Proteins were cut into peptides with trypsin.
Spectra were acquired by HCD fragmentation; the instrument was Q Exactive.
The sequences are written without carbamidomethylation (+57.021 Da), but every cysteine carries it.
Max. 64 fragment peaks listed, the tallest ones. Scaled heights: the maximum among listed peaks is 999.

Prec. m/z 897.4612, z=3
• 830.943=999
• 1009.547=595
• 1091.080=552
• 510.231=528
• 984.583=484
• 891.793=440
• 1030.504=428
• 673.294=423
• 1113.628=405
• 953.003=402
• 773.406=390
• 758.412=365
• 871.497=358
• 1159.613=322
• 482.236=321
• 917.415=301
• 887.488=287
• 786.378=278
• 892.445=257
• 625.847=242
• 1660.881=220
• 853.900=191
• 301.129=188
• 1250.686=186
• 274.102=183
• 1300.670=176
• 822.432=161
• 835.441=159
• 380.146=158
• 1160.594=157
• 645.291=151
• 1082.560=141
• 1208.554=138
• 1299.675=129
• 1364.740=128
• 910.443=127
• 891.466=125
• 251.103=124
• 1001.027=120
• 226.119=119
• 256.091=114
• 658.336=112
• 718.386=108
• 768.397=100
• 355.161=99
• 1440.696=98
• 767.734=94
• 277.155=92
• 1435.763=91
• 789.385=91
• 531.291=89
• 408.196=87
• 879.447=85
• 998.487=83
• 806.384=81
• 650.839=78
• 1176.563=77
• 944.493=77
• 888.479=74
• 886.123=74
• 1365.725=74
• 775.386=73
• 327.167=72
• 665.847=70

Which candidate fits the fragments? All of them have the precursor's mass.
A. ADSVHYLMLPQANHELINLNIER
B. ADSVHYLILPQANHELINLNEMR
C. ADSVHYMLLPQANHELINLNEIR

Answer A: ADSVHYLMLPQANHELINLNIER.

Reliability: confident, 99%
Interpreted peaks:
ion	m/z
int. PQ	226.119
b3-H2O+	256.091
b3+	274.102
int. YL	277.155
int. HY	301.129
b4-H2O+	355.161
int. YLM	408.196
a5+	482.236
b5+	510.231
y4+	531.291
y10++	625.847
b6+	673.294
y12++	718.386
y6+	758.412
y13-H2O++	773.406
b7+	786.378
b14++	789.385
y14-NH3++	822.432
y14++	830.943
y21+++	835.441
b15++	853.900
y7+	871.497
y15++	887.488
p-H2O+++	891.466
p-NH3+++	891.793
b16++	910.443
b8+	917.415
y16-NH3++	944.493
y16++	953.003
y8+	984.583
y17-NH3++	1001.027
y17++	1009.547
b9+	1030.504
y18-NH3++	1082.560
y18++	1091.080
y9+	1113.628
y19++	1159.613
y10+	1250.686
y11+	1364.740
y12+	1435.763
b13+	1440.696
y14+	1660.881